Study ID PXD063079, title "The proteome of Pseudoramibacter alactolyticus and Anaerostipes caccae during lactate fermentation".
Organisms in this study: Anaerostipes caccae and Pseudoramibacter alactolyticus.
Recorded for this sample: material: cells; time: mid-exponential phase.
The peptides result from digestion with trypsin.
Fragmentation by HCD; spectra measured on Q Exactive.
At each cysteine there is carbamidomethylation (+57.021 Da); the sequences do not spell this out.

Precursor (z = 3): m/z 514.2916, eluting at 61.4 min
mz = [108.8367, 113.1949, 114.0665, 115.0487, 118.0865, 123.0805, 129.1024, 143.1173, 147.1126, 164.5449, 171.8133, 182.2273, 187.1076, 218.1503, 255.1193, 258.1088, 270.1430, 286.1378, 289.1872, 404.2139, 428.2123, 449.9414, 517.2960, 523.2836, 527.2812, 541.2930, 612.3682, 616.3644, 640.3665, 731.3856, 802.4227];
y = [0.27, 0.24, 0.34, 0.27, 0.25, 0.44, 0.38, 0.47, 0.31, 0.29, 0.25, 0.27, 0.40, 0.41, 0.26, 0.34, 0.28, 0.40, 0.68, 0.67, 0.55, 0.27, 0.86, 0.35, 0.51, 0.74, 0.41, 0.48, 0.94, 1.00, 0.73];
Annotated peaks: y1 = 147.1126; y2 = 218.1503; y3 = 289.1872; y4 = 404.2139; y5 = 517.2960; y6 = 616.3644; y7 = 731.3856; y8 = 802.4227; b6 = 541.2930; b7 = 640.3665; y1-H2O = 129.1024; b6-H2O = 523.2836; a7 = 612.3682; int. DAA = 258.1088; int. PTA = 270.1430; int. VAD = 286.1378; int. PTASA = 428.2123; int. PTASAV = 527.2812
Plausible peptides:
1. LPTASAVVADVIDAAK | 99%
Modifications: none; Molecular formula: C68H117N17O23; Theoretical neutral mass: 1539.8508 Da; Mass error: +1.4 ppm; Share of listed intensity explained: 71%; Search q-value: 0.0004; Species: Anaerostipes caccae; Residues whose order the peaks leave open: L1-A6